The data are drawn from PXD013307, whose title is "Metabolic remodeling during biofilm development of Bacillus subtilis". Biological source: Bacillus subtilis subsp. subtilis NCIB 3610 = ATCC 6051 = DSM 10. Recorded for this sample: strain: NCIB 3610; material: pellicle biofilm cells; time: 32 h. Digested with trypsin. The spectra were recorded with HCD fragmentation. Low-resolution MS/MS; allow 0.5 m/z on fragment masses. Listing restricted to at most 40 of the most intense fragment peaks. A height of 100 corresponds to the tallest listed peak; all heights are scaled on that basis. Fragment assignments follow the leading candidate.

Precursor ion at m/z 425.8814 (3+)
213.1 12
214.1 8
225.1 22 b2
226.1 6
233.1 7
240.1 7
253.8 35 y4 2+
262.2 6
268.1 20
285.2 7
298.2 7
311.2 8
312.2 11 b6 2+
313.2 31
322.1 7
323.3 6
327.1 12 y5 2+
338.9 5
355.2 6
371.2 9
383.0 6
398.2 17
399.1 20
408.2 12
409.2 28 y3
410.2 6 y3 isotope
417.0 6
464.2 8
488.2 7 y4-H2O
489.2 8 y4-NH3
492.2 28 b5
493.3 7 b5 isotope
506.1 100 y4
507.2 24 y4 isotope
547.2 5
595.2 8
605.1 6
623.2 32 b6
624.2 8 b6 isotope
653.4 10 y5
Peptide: SHPGLMFPSFR
Chance of being right: 99%
Next best: n/a
Precursor error: -0.5 ppm
Protein match: Uncharacterized protein YfmG (yfmG, O34722)
Protein positions: 438-448
Termini: one end was not made by the enzyme
Order taken from the database: S1-H2, P3-L5, S9-R11